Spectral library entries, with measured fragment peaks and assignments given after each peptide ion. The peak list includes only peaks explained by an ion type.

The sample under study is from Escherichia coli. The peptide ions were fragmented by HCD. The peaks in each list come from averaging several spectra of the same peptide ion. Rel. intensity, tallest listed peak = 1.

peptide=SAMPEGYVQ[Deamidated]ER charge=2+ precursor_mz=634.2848
104.0531; 1.00 <imm M>
112.0870; 0.03 <imm R-NH3>
131.0812; 0.16 <a2>
136.0753; 0.05 <imm Y>
157.1083; 0.03 <y1-H2O>
158.0923; 0.05 <y1-NH3>
159.0761; 0.30 <b2>
175.1187; 0.41 <y1>
199.1074; 0.30 <int PE-CO>
201.1229; 0.04 <int VQ[Deamidated]-CO>
227.1022; 0.29 <int PE>
229.1176; 0.03 <int VQ[Deamidated]>
284.1238; 0.09 <int PEG>
290.1166; 0.05 <b3>
304.1608; 0.17 <y2>
433.2042; 0.07 <y3>
447.1866; 0.04 <int PEGY>
489.7301; 0.49 <y8 2+>
532.2719; 0.12 <y4>
546.2520; 0.03 <int PEGYV>
555.2539; 0.05 <y9 2+>
695.3384; 0.05 <y5>
752.3562; 0.51 <y6>
863.3904; 0.05 <y7-H2O>
881.3971; 0.26 <y7>
961.4318; 0.02 <y8-NH3>
978.4519; 0.51 <y8>
P(correct): 99%

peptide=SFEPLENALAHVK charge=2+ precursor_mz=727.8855
102.0554; 0.12 <imm E>
110.0716; 0.37 <imm H>
120.0810; 0.41 <imm F>
129.1023; 0.49 <y1-H2O>
130.0860; 0.15 <y1-NH3>
147.1126; 0.34 <y1>
183.1492; 0.36 <int PL-CO>
199.1074; 0.08 <int EP-CO>
207.1126; 1.00 <a2>
211.1438; 0.21 <int PL>
215.1386; 0.12 <int LE-CO>
227.1022; 0.07 <int EP>
229.1551; 0.27 <y2-NH3>
235.1076; 0.66 <b2>
243.1322; 0.10 <int LE>
246.1807; 0.10 <y2>
357.1744; 0.10 <int LEN>
383.2387; 0.15 <y3>
454.2812; 0.12 <y4>
546.3161; 0.46 <y10 2+>
567.3647; 0.07 <y5>
601.8282; 0.10 <y11-H2O 2+>
602.3318; 0.11 <y11-NH3 2+>
752.4382; 0.17 <y7>
881.4848; 0.24 <y8>
994.5684; 0.10 <y9>
1091.6219; 0.49 <y10>
P(correct): 99%

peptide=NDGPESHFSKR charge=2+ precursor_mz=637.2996
110.0717; 0.13 <imm H>
175.1191; 0.39 <y1>
230.0771; 0.15 <b2>
390.2462; 0.12 <y3>
494.2530; 0.22 <y8 2+>
522.7641; 1.00 <y9 2+>
537.3151; 0.11 <y4>
580.2771; 0.15 <y10 2+>
628.2937; 0.17 <precursor-H2O 2+>
628.7860; 0.40 <precursor-NH3 2+>
674.3711; 0.17 <y5>
761.4029; 0.20 <y6>
890.4445; 0.07 <y7>
987.4940; 0.14 <y8>
1044.5114; 0.11 <y9>
P(correct): 99%